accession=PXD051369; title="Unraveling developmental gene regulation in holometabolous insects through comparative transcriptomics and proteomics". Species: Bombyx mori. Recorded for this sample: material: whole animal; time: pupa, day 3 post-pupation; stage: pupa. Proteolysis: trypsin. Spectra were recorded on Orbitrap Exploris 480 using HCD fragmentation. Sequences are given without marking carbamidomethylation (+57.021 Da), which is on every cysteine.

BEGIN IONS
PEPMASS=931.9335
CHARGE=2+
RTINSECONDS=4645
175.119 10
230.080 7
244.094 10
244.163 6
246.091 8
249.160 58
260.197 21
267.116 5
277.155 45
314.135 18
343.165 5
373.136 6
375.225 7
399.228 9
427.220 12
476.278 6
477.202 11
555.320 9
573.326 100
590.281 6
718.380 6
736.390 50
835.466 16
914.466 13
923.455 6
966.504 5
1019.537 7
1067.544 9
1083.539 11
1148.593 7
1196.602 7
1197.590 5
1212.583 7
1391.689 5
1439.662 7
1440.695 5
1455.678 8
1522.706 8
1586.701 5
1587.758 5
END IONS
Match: IYMNEETM(ox)VYPTDIK [0.50]; alternatively IYM(ox)NEETMVYPTDIK [0.50]
Positional isomers that this scan does not fully resolve.
Precursor neutral mass: 1861.852 Da
Explained peaks under the best match: 260.197 is y2, 375.225 is y3, 476.278 is y4, 573.326 is y5, 736.390 is y6, 835.466 is y7, 1083.539 is y9, 1212.583 is y10, 1455.678 is y12, 1586.701 is y13, 277.155 is b2, 555.320 is y5-H2O, 718.380 is y6-H2O, 1019.537 is y9-CH4SO, 1148.593 is y10-CH4SO, 1522.706 is y13-CH4SO, 249.160 is a2, 244.094 is int(NE), 246.091 is int(MN), 314.135 is int(PTD), 373.136 is int(NEE), 427.220 is int(PTDI), 477.202 is int(ETM(ox)V)